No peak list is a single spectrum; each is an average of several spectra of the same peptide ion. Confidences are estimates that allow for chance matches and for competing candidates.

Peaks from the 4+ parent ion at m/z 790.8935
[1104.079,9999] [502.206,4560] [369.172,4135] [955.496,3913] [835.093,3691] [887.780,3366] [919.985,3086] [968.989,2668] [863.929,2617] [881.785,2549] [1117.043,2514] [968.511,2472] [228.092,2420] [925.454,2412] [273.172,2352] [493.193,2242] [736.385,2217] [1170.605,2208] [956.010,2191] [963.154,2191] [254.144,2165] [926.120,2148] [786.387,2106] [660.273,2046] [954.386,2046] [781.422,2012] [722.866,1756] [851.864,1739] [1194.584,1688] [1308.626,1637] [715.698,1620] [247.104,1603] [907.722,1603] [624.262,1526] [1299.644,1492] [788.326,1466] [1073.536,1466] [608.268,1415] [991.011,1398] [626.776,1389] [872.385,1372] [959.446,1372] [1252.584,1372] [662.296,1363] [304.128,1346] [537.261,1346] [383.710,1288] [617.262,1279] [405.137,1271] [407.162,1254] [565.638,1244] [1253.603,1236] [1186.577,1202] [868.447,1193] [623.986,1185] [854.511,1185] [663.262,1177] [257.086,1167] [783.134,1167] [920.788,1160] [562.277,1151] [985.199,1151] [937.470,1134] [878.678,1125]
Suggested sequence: DGTLDGTYMPSLALFGGHRPLAFLDGADPR (confidence 60%) / none of these (confidence 40%)
Peak assignments:
mz,ion
369.172,b4-18
502.206,b5
660.273,b7
736.385,y21^3
786.387,precursor-18^4
919.985,y17^2
925.454,b27^3
954.386,b9
955.496,y18^2
956.010,y18^2 isotope
963.154,y27^3
1104.079,y21^2

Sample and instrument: Sampled organism(s): Zea mays. Tandem mass spectra were obtained by CID.